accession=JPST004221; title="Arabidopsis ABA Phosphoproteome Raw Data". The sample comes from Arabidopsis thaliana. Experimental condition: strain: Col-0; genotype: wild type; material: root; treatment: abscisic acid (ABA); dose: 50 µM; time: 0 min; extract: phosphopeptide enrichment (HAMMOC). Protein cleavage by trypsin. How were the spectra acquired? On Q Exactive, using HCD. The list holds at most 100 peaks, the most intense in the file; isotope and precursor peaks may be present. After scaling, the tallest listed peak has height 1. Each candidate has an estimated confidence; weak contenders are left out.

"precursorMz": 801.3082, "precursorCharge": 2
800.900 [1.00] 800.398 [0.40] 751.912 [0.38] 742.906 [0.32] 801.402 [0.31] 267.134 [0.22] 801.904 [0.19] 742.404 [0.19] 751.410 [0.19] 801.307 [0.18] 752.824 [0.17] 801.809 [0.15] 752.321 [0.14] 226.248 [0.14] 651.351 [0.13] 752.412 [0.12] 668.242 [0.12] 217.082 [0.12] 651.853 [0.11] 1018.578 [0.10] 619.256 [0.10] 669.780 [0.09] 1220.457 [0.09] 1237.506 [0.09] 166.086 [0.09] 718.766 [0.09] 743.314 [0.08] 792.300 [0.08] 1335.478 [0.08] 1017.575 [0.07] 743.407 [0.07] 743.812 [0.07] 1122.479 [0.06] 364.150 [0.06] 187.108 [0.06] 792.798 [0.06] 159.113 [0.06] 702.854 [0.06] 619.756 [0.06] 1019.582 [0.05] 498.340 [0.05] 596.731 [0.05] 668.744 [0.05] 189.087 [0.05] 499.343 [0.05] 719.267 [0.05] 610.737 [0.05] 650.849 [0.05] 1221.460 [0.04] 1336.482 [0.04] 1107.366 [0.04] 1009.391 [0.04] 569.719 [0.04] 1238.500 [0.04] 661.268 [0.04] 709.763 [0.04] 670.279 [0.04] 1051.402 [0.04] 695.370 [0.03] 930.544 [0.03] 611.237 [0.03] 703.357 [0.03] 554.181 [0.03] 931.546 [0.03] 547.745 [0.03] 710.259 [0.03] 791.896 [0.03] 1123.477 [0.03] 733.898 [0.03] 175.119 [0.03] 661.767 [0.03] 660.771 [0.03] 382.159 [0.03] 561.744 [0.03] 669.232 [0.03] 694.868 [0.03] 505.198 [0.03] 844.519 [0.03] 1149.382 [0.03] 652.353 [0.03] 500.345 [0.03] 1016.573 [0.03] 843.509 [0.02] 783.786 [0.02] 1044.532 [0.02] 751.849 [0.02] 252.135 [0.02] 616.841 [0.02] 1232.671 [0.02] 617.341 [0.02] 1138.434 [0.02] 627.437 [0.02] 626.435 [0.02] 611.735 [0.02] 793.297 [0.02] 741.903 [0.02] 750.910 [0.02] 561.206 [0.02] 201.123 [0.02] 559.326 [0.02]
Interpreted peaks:
m/z 159.113: a2
m/z 166.086: y1
m/z 187.108: b2
m/z 267.134: y2
m/z 364.150: y3-H2O
m/z 382.159: y3
m/z 505.198: b11-H3PO4²⁺
m/z 561.744: b12-H3PO4²⁺
m/z 619.256: b13-H3PO4²⁺
m/z 619.756: b13-H3PO4²⁺ iso1
m/z 668.242: b13²⁺
m/z 668.744: b13²⁺ iso1
m/z 669.780: b14-H3PO4²⁺
m/z 670.279: b14-H3PO4²⁺ iso1
m/z 709.763: b14-H2O²⁺
m/z 710.259: b14-H2O²⁺ iso1
m/z 718.766: b14²⁺
m/z 719.267: b14²⁺ iso1
m/z 752.321: p-H3PO4²⁺
m/z 752.824: p-H3PO4²⁺ iso1
m/z 792.300: p-H2O²⁺
m/z 792.798: p-H2O²⁺ iso1
m/z 793.297: p-H2O²⁺ iso2
m/z 801.307: p²⁺
m/z 801.809: p²⁺ iso1
m/z 1009.391: b11-H3PO4
m/z 1107.366: b11
m/z 1122.479: b12-H3PO4
m/z 1123.477: b12-H3PO4 iso1
m/z 1220.457: b12
m/z 1221.460: b12 iso1
m/z 1237.506: b13-H3PO4
m/z 1238.500: b13-H3PO4 iso1
m/z 1335.478: b13
m/z 1336.482: b13 iso1
Putative peptide: VSGGS[Phospho]C[Carbamidomethyl]HGGNNLDTF
Certainty: 99%
Modifications: phosphorylation on S5 and carbamidomethylation on C6; Elemental formula: C61H93N20O27PS; Precursor error: +2.6 ppm; Explained intensity: 32%; Backbone bonds with an ion: 5 of 14; Neutral mass: 1600.602 Da; Termini: one end was not made by the enzyme